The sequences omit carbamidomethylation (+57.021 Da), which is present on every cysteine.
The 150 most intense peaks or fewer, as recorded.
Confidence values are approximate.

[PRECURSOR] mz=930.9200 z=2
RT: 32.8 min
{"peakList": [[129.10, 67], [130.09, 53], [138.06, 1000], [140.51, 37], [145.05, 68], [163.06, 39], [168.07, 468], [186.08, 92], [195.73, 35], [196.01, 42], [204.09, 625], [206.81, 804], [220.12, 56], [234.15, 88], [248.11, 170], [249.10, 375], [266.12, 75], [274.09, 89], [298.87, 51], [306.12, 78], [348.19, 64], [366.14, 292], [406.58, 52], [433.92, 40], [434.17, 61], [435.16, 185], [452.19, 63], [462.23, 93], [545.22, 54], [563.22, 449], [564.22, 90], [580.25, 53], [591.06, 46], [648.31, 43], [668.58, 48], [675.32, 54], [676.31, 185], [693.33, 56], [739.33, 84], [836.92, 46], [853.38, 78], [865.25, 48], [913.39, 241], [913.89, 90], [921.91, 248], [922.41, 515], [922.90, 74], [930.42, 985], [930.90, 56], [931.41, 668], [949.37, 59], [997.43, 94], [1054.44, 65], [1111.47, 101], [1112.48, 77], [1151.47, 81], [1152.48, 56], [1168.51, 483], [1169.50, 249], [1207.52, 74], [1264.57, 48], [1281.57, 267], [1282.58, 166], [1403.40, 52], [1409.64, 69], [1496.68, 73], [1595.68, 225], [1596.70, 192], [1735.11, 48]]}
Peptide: QHGEQLGGGGSGGGGYNNSK
Posterior probability: 0.99
Formula: C74H113N27O30
Matched intensity: 42%
Bonds covered: 12 of 19
Source protein: Pumilio homolog 1 (PUM1, Q14671)
Assigned peaks: 234.15 y2, 348.19 y3, 462.23 y4, 739.33 y7, 853.38 y9, 997.43 y11, 1054.44 y12, 1111.47 y13, 1168.51 y14, 1281.57 y15, 1409.64 y16, 1595.68 y18, 266.12 b2, 452.19 b4, 580.25 b5, 693.33 b6, 129.10 y1-H2O, 130.09 y1-NH3, 1151.47 y14-NH3, 1264.57 y15-NH3, 248.11 b2-H2O, 249.10 b2-NH3, 306.12 b3-NH3, 434.17 b4-H2O, 435.16 b4-NH3, 563.22 b5-NH3, 675.32 b6-H2O, 676.31 b6-NH3, 921.91 prec-H2O++, 922.41 prec-NH3++, 564.22 b5-NH3 isotope, 922.90 prec-NH3++ isotope, 1112.48 y13 isotope, 1152.48 y14-NH3 isotope, 1282.58 y15 isotope

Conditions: The analysed material came from Homo sapiens. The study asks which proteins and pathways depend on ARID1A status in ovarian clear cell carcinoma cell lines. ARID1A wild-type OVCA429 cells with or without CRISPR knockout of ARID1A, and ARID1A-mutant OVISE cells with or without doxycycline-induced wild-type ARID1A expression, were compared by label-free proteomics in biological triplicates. Sample details: strain: OVISE; material: cultured cells; genotype: ARID1A mutant with tet-inducible wild-type ARID1A; treatment: doxycycline (ARID1A induction); dose: 1 µg/ml; time: 96 h; medium: RPMI 1640 with 10% fetal calf serum. Protease used: trypsin. The experiment used HCD for fragmentation.